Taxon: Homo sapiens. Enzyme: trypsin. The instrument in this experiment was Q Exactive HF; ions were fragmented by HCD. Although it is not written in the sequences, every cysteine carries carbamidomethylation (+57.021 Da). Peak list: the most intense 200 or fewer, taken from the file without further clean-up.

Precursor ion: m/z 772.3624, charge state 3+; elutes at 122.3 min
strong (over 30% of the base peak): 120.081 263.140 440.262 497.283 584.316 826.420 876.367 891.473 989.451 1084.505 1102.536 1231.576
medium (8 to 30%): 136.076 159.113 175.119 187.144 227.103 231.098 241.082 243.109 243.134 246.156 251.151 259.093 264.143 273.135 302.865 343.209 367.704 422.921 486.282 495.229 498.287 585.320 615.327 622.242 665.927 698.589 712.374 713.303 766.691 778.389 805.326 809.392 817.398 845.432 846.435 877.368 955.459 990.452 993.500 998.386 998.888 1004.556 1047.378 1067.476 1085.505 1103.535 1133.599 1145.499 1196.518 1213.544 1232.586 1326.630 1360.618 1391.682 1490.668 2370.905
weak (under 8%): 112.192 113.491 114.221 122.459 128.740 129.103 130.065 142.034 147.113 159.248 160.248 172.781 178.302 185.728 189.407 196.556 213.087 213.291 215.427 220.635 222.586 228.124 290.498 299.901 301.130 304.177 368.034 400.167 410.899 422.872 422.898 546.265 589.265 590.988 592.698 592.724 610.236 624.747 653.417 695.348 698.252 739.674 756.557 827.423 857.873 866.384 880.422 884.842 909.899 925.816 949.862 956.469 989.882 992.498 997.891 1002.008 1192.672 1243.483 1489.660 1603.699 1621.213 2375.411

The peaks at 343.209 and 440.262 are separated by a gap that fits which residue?
A difference of 97.053 is observed; it matches proline (P), residue mass 97.053.

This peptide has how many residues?
19 residues in total.

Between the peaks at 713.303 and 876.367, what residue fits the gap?
The spacing of 163.064 matches tyrosine (Y), whose residue mass is 163.063.

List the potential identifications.
RFS[Phospho]IEYLLEEENQSGPPAR - very high

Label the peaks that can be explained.
y1 +R	175.119
y2 +A	246.156
y3 +P	343.209
y4 +P	440.262
y4++	220.635
y5 +G	497.283
y6 +S	584.316
y7 +Q	712.374
y8 +N	826.420
y9 +E	955.459
y10 +E	1084.505
y11 +E	1213.544
y12 +L	1326.630
b2 +RF	304.177
b5 +S[Phospho]IE	713.303
b6 +Y	876.367
b7 +L	989.451
b7++	495.229
b8 +L	1102.536
b9 +E	1231.576
b10 +E	1360.618
b11 +E	1489.660
b12 +N	1603.699
b13++ +Q	866.384
b14++ +S	909.899
y7-NH3	695.348
y8-NH3	809.392
y10-NH3	1067.476
y11-NH3	1196.518
b4-H3PO4	486.282
b5-H3PO4	615.327
b6-H3PO4	778.389
b7-H3PO4	891.473
b8-H3PO4	1004.556
b9-H3PO4	1133.599
b11-H3PO4	1391.682
b13-H3PO4++	817.398
b13-NH3++	857.873
parent-NH3+++	766.691
internal-EE-CO	231.098
internal-EE-H2O	241.082
internal-NQ	243.109
internal-IE	243.134
internal-EE	259.093
Imm-F	120.081
Imm-Y	136.076
y5 iso1	498.287
y6 iso1	585.320
y8 iso1	827.423
b6 iso1	877.368
y9 iso1	956.469
b7 iso1	990.452
y10 iso1	1085.505
b8 iso1	1103.535
b9 iso1	1232.586
b11 iso1	1490.668

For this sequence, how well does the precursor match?
The m/z should be 772.3616 in theory, so the error is +1.0 ppm.